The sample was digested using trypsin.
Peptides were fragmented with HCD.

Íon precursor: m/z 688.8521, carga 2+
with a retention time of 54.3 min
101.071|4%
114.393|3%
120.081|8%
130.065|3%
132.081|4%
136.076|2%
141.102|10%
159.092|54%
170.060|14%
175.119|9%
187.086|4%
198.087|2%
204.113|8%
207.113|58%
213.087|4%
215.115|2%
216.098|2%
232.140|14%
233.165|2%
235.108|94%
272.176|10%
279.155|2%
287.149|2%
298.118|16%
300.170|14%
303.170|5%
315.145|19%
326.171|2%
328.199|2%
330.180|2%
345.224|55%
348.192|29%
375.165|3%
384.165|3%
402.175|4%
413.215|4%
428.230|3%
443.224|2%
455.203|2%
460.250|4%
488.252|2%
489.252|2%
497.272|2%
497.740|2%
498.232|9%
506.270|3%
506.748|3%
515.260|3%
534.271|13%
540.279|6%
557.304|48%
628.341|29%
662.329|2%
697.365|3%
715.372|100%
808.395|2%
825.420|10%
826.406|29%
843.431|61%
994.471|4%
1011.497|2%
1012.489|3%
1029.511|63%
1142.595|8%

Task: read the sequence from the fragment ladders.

Precursor neutral mass is 1375.690 Da (m/z 688.8521, charge state 2+).

Start at 19.018 (water plus a proton) and follow the y series from the C-terminus:
y1 175.119: +156.101 = R
y2 232.140: +57.021 = G
y3 345.224: +113.084 = L/I
y4 460.250: +115.026 = D
y5 557.304: +97.054 = P
y6 628.341: +71.037 = A
y7 715.372: +87.031 = S
y8 843.431: +128.059 = Q
y9 1029.511: +186.080 = W
y10 1142.595: +113.084 = L/I
Last y ion to MH+: 234.10 = maybe A + Y, or F + S, or H + P; order not shown

From a start of one proton (1.007), the b ions read from the N-terminal end:
b2 235.108: +234.101 = maybe A + Y, or F + S, or H + P; order not shown
b3 348.192: +113.084 = L/I
b4 534.271: +186.079 = W
b5 662.329: +128.058 = Q

These singly charged ions give only part of the sequence: <234.101>LWQSAPDLGR. Leu and Ile weigh the same, so both are written L.

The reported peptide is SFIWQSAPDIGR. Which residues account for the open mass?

SF accounts for the 234.101 gap (calc. 234.100).
Whole peptide: calculated 1375.688 Da, measured 1375.690.

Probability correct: 99%
Marked peaks: {"101.071": "Imm-Q", "120.081": "Imm-F", "159.092": "Imm-W", "175.119": "y1", "198.087": "internal QS-H2O", "207.113": "a2", "213.087": "internal PD", "215.115": "y2-NH3", "216.098": "internal QS", "232.140": "y2", "235.108": "b2", "272.176": "internal IW-CO", "287.149": "internal WQ-CO", "300.170": "internal IW", "315.145": "internal WQ", "326.171": "internal PDI", "328.199": "y3-NH3", "330.180": "b3-H2O", "345.224": "y3", "348.192": "b3", "384.165": "internal WQS-H2O", "402.175": "internal WQS", "413.215": "y8-H2O++", "428.230": "internal IWQ", "443.224": "y4-NH3", "460.250": "y4", "506.748": "y9-NH3++", "515.260": "y9++", "534.271": "b4", "540.279": "y5-NH3", "557.304": "y5", "628.341": "y6", "662.329": "b5", "697.365": "y7-H2O", "715.372": "y7", "825.420": "y8-H2O", "826.406": "y8-NH3", "843.431": "y8", "1011.497": "y9-H2O", "1012.489": "y9-NH3", "1029.511": "y9", "1142.595": "y10"}